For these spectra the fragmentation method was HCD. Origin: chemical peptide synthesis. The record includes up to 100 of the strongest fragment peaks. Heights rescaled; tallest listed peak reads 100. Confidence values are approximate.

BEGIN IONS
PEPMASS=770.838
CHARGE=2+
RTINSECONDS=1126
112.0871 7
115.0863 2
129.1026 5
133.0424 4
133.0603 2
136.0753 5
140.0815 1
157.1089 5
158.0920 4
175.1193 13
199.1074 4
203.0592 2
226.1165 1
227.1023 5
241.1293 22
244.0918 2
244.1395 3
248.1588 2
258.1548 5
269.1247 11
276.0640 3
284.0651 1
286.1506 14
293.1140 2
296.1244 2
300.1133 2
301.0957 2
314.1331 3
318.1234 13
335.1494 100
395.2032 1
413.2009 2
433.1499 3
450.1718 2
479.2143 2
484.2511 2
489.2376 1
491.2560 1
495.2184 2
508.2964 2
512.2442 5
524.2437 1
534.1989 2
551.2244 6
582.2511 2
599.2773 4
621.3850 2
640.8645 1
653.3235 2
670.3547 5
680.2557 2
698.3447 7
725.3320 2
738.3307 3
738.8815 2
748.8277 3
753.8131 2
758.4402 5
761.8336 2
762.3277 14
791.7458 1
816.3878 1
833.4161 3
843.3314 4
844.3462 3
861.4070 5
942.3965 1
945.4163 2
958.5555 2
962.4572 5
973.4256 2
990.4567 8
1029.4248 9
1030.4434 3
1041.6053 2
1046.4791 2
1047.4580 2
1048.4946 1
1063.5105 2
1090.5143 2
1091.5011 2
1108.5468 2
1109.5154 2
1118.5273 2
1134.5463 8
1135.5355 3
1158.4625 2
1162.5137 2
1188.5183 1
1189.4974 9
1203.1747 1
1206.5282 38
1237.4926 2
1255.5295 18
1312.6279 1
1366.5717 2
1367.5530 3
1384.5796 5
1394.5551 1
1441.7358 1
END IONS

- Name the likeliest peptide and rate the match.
  REPESVYETDC(+57.02)R
Est. probability: 99%

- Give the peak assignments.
  y2 = 335.1494; b10 = 1206.5282; y10 = 1255.5295; b2 = 286.1506; parent-NH3++ = 762.3277; y2-NH3 = 318.1234; y1 = 175.1193; b2-NH3 = 269.1247; y8 = 1029.4248; b10-NH3 = 1189.4974; b8 = 990.4567; b6 = 698.3447; immonium R-NH3 = 112.0871; y4 = 551.2244; y11 = 1384.5796; a8 = 962.4572; a6 = 670.3547; y1-H2O = 157.1089; immonium Y = 136.0753; EP internal = 227.1023; a2 = 258.1548; b4 = 512.2442; b7 = 861.4070; EP-CO internal = 199.1074; y1-NH3 = 158.0920; b5 = 599.2773; y6 = 843.3314; immonium C(cam) = 133.0424; y11-NH3 = 1367.5530; PES internal = 314.1331; y3-NH3 = 433.1499; DC(+57.02) internal = 276.0640; a7 = 833.4161; y10-H2O = 1237.4926; b9 = 1091.5011; a4 = 484.2511; b5-NH3 = 582.2511; y9 = 1158.4625; b4-NH3 = 495.2184; parent-H2O++ = 761.8336; YE internal = 293.1140; b11 = 1366.5717; PES-H2O internal = 296.1244; b8-NH3 = 973.4256; a9 = 1063.5105; y4-NH3 = 534.1989; PESV internal = 413.2009; y5 = 680.2557; ESVY internal = 479.2143; y3 = 450.1718; b10-H2O = 1188.5183; y7 = 942.3965